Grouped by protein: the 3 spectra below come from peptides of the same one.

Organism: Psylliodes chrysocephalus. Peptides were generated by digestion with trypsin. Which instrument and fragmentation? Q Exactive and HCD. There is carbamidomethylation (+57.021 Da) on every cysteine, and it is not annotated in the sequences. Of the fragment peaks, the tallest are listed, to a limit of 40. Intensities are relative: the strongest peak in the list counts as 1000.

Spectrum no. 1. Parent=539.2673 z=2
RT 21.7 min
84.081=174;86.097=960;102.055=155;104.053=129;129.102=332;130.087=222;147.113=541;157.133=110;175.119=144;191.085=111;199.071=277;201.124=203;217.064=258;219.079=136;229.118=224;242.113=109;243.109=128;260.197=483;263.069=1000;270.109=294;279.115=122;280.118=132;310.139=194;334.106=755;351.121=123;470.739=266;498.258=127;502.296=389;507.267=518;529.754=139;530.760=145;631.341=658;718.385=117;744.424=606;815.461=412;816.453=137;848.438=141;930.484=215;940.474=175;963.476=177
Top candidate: M[+15.9949]DALENQLK
P(correct): 99%
Also possible: nothing close
Fragment matches: 147.11 (y(1)); 260.20 (y(2)); 502.30 (y(4)); 631.34 (y(5)); 744.42 (y(6)); 815.46 (y(7)); 930.48 (y(8)); 263.07 (b(2)); 334.11 (b(3)); 129.10 (y(1)-H2O); 130.09 (y(1)-NH3); 199.07 (b(2)-CH4SO); 270.11 (b(3)-CH4SO); 507.27 (parent-CH4SO^2); 243.11 (int NQ); 84.08 (immonium K-NH3); 86.10 (immonium L/I); 102.06 (immonium E); 104.05 (immonium M)

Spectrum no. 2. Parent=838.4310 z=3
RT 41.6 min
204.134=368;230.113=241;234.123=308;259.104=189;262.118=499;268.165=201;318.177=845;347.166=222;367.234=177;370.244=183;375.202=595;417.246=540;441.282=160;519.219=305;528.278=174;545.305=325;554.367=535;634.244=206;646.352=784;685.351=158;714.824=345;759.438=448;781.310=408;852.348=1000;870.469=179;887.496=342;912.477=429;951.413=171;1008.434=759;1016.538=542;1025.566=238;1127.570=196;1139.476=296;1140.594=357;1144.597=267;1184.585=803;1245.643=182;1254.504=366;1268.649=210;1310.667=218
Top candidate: KIQAIENDLDQTQEQLTQVNGK
P(correct): 99%
Also possible: nothing close
Fragment matches: 204.13 (y(2)); 318.18 (y(3)); 417.25 (y(4)); 545.31 (y(5)); 646.35 (y(6)); 759.44 (y(7)); 887.50 (y(8)); 1016.54 (y(9)); 1144.60 (y(10)); 1245.64 (y(11)); 370.24 (b(3)); 441.28 (b(4)); 554.37 (b(5)); 912.48 (b(8)); 1025.57 (b(9)); 1140.59 (b(10)); 1268.65 (b(11)); 685.35 (b(12)^2); 528.28 (y(5)-NH3); 870.47 (y(8)-NH3); 1127.57 (y(10)-NH3); 1184.59 (y(21)-NH3^2); 230.11 (int QT)
Further peaks fit a co-eluting peptide: GNSYDMGVAFDGDGDR (2+), giving 259.10 (b(3)); 347.17 (y(3)); 519.22 (y(5)); 634.24 (y(6)); 781.31 (y(7)); 852.35 (y(8)); 951.41 (y(9)); 1008.43 (y(10)); 1139.48 (y(11)); 1254.50 (y(12))

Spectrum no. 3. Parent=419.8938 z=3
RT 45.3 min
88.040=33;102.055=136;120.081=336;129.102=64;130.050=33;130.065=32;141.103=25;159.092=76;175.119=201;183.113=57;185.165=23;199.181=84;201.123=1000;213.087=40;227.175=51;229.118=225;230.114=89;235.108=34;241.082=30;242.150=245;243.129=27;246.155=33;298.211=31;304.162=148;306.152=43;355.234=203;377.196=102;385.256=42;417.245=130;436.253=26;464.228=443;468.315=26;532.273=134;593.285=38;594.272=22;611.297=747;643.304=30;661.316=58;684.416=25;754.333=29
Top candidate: IQLLEEDLER
P(correct): 99%
Also possible: nothing close
Fragment matches: 175.12 (y(1)); 304.16 (y(2)); 417.25 (y(3)); 532.27 (y(4)); 661.32 (y(5)); 242.15 (b(2)); 355.23 (b(3)); 468.32 (b(4)); 643.30 (y(5)-H2O); 88.04 (immonium D); 102.06 (immonium E)

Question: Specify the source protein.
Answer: Tropomyosin (PSYICH_LOCUS13789, A0A9P0GLQ4).

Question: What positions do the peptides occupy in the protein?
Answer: KIQAIENDLDQTQEQLTQVNGK (49-70), IQLLEEDLER (92-101), MDALENQLK (141-149).

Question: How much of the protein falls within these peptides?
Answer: Together they cover 41 out of 283 residues (14%).